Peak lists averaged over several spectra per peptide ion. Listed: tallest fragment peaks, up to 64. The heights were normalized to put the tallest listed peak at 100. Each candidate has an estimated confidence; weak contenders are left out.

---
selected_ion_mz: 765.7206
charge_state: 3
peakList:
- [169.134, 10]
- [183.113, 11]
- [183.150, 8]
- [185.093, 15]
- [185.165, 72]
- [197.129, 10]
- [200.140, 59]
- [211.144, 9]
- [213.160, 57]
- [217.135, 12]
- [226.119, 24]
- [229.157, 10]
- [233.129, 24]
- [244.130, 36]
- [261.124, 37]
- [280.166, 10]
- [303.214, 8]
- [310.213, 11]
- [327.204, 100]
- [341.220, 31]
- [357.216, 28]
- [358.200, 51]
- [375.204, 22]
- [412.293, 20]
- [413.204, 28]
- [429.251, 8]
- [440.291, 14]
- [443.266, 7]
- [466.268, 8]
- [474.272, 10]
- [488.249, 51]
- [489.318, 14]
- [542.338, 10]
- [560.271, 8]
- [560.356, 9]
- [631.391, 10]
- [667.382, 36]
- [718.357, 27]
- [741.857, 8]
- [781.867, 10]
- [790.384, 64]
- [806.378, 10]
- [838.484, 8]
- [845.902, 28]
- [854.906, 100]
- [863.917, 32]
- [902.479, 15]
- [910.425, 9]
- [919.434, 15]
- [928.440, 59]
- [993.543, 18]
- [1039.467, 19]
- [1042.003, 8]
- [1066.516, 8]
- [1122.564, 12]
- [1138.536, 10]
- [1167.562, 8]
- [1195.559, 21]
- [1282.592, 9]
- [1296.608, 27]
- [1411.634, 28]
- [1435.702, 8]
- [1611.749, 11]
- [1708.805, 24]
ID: VLNIFPSIDTGVC(+305.07)AASVRK
Est. probability: 0.99
Elemental formula: C98H163N27O32S2 | Share of listed intensity explained: 55% | Source protein: Thiol peroxidase (tpx, P0A862) | Taxon: Escherichia coli | Order not fixed by the main ion series: V1-L2, S7-I8, S16-V17, R18-K19
Peak assignments:
mz,ion
185.093,internal PS
185.165,a2
213.160,b2
303.214,y2
327.204,b3
341.220,internal LNI
375.204,internal NIF
412.293,a4
413.204,internal PSID
440.291,b4
489.318,y4
542.338,y5-H2O
560.356,y5
631.391,y6
667.382,b6-NH3
806.378,y13²⁺
845.902,y14-H2O²⁺
854.906,y14²⁺
919.434,y15-H2O²⁺
928.440,y15²⁺
1039.467,y7
1042.003,y17²⁺
1066.516,b18-NH3²⁺
1138.536,y8
1195.559,y9
1296.608,y10
1411.634,y11
1611.749,y13
1708.805,y14

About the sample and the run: Sample source (organism): Escherichia coli. The fragmentation method was HCD.